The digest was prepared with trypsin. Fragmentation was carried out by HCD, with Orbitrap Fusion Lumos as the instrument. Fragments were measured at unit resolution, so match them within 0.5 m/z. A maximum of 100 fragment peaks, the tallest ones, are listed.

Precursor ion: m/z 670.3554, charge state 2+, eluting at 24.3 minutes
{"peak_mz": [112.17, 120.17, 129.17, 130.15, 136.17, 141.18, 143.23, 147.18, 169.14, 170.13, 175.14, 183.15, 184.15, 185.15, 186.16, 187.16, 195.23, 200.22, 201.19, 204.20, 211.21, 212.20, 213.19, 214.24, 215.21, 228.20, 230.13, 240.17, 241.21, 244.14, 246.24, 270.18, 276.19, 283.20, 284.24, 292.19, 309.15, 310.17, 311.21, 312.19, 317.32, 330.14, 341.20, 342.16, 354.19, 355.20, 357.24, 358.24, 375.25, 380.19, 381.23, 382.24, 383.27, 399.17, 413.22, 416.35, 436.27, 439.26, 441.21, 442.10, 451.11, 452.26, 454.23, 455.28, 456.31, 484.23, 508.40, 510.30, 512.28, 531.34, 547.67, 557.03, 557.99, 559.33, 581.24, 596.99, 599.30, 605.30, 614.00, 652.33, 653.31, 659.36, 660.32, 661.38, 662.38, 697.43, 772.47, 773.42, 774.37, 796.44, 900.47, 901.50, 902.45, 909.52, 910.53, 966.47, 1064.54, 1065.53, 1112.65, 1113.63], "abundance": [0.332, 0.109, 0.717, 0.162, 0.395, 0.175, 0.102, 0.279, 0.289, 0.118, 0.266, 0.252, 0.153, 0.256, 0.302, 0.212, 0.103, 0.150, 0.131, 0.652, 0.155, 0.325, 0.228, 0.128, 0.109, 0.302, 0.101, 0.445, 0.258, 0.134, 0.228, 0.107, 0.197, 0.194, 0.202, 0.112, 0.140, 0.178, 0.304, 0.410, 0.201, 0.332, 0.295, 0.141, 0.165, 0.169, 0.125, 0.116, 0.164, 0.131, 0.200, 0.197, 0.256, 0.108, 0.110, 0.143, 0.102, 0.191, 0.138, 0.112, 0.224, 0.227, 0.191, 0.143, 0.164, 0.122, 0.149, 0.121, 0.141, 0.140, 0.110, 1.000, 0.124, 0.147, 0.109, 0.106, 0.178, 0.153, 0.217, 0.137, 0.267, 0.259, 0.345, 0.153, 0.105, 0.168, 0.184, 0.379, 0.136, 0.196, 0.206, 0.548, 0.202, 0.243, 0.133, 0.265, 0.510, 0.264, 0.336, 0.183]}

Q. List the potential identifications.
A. M[Oxidation]KYQLTALEAR, probability 99%

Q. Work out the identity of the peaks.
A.
- y8, 901.50
- y9, 1064.54
- imm Y, 136.17
- y7, 773.42
- y6, 660.32
- y2-18, 228.20
- y1, 175.14
- y9 13C, 1065.53
- y2, 246.24
- y8 13C, 902.45
- b2, 276.19
- b3, 439.26
- y3, 375.25
- y5, 559.33
- y7 13C, 774.37
- y10^2+, 596.99